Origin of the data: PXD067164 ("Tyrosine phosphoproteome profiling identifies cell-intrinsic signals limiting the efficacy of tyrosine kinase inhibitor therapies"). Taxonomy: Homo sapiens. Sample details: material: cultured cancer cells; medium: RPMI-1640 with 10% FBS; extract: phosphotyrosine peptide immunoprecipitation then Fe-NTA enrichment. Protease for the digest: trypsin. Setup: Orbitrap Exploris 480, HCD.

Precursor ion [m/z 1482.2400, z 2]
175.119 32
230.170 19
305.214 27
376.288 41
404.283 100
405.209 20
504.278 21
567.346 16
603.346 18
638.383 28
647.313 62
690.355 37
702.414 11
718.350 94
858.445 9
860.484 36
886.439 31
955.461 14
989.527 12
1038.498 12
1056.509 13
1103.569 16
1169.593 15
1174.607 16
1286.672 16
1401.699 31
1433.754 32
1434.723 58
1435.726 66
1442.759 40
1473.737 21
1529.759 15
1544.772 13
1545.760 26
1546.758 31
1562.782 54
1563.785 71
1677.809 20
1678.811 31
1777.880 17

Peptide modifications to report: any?
Yes, this peptide has a TMTpro tag on the N-terminus and phosphorylation on Y2.

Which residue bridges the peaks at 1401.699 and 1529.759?
Difference 128.060, in line with glutamine (Q) (residue mass 128.059).

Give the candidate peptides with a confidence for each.
[TMTpro]-VY[Phospho]APASTLVDQPYANEGTVVVTER (confidence 99%)

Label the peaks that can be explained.
b1 404.283
b3 718.350
y14 M+1 1563.785
y13 M+1 1435.726
b2 647.313
y13 1434.723
y14 1562.782
a1 376.288
a3 690.355
y8 860.484
y1 175.119
y14-NH3 M+1 1546.758
b5 886.439
b10 1401.699
y15 M+1 1678.811
cleaved tag 305.214
y14-NH3 1545.760
parent-NH3^2+ 1473.737
y4 504.278
y3 405.209
y15 1677.809
y5 603.346
b9 1286.672
y10 1103.569
y11 1174.607
b11 1529.759
b8-H2O 1169.593
b6-H2O 955.461
b7-H2O 1056.509
y14-H2O 1544.772
y9 989.527
y6 702.414
a5 858.445

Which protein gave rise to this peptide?
Desmoglein-2 (DSG2, Q14126), residues 967 to 990.

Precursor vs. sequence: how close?
With a calculated m/z of 1482.2398, the error comes to +0.2 ppm.